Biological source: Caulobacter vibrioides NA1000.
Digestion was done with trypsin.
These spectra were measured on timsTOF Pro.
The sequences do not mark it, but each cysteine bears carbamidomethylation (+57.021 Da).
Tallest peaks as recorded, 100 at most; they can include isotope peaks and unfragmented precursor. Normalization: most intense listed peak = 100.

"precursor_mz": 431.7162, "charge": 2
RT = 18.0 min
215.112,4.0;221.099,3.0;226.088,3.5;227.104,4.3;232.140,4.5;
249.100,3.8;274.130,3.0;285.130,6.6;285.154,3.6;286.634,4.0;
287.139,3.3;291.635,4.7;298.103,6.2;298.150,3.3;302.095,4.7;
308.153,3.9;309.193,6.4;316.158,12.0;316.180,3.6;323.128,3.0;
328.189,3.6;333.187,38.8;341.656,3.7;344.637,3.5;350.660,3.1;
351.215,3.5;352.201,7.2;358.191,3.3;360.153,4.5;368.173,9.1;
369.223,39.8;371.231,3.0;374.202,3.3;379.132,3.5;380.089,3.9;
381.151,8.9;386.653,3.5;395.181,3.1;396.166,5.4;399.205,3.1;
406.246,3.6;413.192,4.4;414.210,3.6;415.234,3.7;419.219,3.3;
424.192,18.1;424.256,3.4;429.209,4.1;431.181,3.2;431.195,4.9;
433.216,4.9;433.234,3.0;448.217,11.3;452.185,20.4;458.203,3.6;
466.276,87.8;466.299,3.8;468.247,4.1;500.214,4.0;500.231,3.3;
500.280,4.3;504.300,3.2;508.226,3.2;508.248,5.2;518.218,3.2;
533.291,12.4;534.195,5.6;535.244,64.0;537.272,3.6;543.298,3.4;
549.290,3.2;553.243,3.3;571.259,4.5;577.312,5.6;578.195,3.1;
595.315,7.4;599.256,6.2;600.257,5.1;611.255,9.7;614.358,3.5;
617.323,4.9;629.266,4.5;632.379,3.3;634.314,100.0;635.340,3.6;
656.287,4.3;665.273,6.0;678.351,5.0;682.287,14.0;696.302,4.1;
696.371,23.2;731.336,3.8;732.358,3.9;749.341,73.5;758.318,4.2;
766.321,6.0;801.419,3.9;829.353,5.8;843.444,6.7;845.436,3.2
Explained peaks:
232.140: y2
333.187: y3
448.217: y4
535.244: y5
634.314: y6
749.341: y7
328.189: b3
215.112: y2-NH3
316.158: y3-NH3
518.218: y5-NH3
731.336: y7-H2O
Interpretation: LDVSDTGR
Confidence: secure
Runners-up: -
Formula: C34H59N11O15
Monoisotopic mass: 861.4192 Da
Precursor mass error: -1.6 ppm
Intensity explained: 36%
Bonds covered: 6 of 7
Stretches of unproven order: G7-R8
Probably mixed in: ADQHFTEPPPR (3+, m/z 432.21): y3 369.223, b4 452.185, y4 466.276, y5 595.315, b5 599.256